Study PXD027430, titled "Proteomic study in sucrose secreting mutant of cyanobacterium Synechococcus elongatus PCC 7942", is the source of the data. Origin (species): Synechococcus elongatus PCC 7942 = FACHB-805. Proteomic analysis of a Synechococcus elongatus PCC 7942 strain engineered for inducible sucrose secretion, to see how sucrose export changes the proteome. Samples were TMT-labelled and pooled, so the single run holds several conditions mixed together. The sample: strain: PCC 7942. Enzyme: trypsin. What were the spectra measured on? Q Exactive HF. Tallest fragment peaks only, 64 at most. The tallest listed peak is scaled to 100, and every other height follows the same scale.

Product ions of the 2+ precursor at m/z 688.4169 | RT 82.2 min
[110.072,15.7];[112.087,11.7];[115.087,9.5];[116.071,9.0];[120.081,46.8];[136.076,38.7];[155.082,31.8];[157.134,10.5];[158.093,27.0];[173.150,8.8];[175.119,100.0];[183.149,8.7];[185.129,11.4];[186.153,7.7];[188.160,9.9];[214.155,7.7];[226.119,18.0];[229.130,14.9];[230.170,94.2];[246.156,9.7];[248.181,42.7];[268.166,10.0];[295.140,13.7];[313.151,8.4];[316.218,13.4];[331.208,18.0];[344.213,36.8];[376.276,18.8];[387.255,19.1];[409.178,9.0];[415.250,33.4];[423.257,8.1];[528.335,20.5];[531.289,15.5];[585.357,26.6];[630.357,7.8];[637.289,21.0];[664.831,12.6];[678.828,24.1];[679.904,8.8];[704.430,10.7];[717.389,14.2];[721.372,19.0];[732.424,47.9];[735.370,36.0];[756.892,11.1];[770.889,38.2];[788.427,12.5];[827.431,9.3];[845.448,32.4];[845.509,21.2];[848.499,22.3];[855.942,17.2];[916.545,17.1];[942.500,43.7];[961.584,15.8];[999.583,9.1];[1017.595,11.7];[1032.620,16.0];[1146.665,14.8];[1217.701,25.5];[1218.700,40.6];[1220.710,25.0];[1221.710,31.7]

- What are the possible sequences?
    [+229.1629]-NALGFLATLAR (0.99)

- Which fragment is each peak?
  175.119 = y1, 246.156 = y2, 848.499 = y8, 961.584 = y9, 1032.620 = y10, 344.213 = b1, 415.250 = b2, 528.335 = b3, 585.357 = b4, 732.424 = b5, 845.509 = b6, 916.545 = b7, 1017.595 = b8, 158.093 = y1-NH3, 229.130 = y2-NH3, 999.583 = b8-H2O, 316.218 = a1, 387.255 = a2, 704.430 = a5, 679.904 = precursor-NH3++, 112.087 = imm(R-NH3), 120.081 = imm(F), 230.170 = cleaved tag

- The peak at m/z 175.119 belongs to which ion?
  The peak at m/z 175.119 belongs to y1, i.e. the last residue (R), charge 1+.

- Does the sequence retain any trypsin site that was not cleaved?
  None were missed.